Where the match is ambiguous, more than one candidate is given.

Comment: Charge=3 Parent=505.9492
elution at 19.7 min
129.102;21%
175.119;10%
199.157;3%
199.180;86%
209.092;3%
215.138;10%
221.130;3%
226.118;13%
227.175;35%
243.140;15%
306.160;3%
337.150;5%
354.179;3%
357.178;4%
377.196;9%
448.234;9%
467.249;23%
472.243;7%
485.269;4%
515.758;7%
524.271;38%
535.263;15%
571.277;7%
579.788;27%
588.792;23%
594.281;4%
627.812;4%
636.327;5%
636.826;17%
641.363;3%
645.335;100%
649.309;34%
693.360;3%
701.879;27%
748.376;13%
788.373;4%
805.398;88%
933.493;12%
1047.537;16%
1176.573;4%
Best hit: LLLENKGVNSAAMR 99%
Monoisotopic mass: 1514.8239 Da; Precursor mass error: +1.2 ppm; Source protein: Transcription termination factor Rho (rho, B2UR37); Species: Akkermansia muciniphila; Order not shown by the fragments: none
Fragment matches:
- 175.119: y1
- 199.180: a2
- 227.175: b2
- 306.160: y2
- 357.178: internal LEN
- 377.196: y3
- 448.234: y4
- 467.249: y9^2+
- 485.269: internal LENK
- 515.758: y10-NH3^2+
- 524.271: y10^2+
- 535.263: y5
- 579.788: y11-H2O^2+
- 588.792: y11^2+
- 636.327: y12-H2O^2+
- 636.826: y12-NH3^2+
- 645.335: y12^2+
- 649.309: y6
- 693.360: y13-NH3^2+
- 701.879: y13^2+
- 748.376: y7
- 788.373: y8-NH3
- 805.398: y8
- 933.493: y9
- 1047.537: y10
- 1176.573: y11

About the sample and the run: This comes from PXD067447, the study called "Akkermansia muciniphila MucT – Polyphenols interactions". The sample was taken from Akkermansia muciniphila ATCC BAA-835. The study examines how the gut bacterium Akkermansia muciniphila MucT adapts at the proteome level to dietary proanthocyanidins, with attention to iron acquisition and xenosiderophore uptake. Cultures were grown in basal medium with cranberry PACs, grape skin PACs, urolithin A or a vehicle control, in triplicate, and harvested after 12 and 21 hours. Experimental condition: strain: MucT (ATCC BAA-835); material: cells; medium: basal medium; treatment: vehicle control; time: 21 h. Protease used: trypsin. Fragmentation by HCD; spectra measured on Orbitrap Exploris 480.